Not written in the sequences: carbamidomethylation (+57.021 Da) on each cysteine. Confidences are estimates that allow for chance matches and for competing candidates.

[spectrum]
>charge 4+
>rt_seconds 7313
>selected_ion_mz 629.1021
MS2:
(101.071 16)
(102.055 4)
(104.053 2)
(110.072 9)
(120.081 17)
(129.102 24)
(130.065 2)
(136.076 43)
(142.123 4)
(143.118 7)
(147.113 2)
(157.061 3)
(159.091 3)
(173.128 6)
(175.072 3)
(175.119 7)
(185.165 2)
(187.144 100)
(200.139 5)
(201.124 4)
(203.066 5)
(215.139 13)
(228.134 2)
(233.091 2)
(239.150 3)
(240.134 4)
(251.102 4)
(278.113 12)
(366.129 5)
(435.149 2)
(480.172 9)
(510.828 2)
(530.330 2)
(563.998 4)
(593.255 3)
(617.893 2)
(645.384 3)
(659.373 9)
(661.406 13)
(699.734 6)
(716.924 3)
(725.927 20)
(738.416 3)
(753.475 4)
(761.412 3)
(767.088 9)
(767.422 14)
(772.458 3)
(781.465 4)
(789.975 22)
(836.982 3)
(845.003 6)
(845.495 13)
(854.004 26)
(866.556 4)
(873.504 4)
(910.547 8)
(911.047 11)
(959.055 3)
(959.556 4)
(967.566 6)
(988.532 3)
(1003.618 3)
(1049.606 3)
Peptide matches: {"TLSDYNIQKESTLHLVLRLRGG": "90%"}
Mods: none
Formula: C110H185N33O34
Calculated mass: 2512.3762 Da
Precursor mass error: +1.2 ppm
Matched intensity: 76%
Cleavages seen: 10 of 21
Measured neutral mass: 2512.379 Da
Peak assignments:
mz,ion
101.071,imm. Q
102.055,imm. E
110.072,imm. H
136.076,imm. Y
173.128,int LS-CO
175.072,int SD-CO
187.144,a2
200.139,int NI-CO
201.124,int LS
203.066,int SD
215.139,b2
228.134,int NI
278.113,int YN
366.129,int SDY
480.172,int SDYN
510.828,y9²⁺
617.893,y11²⁺
645.384,y17³⁺
661.406,y12²⁺
699.734,y18³⁺
716.924,y13-H2O²⁺
725.927,y13²⁺
753.475,y7-NH3
767.088,y20³⁺
767.422,y20³⁺ 13C
781.465,y14-NH3²⁺
789.975,y14²⁺
845.003,y15-H2O²⁺
845.495,y15-NH3²⁺
854.004,y15²⁺
866.556,y8-NH3
910.547,y16²⁺
911.047,y16²⁺ 13C
959.055,y17-NH3²⁺
959.556,y17-NH3²⁺ 13C
967.566,y17²⁺
1003.618,y9-NH3

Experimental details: Source species: Homo sapiens. Conditions of this sample: material: peripheral blood mononuclear cells; treatment: inflammatory stimulation; extract: nuclear proteins; method: Q Exactive LC-MS/MS. Fragmented using HCD.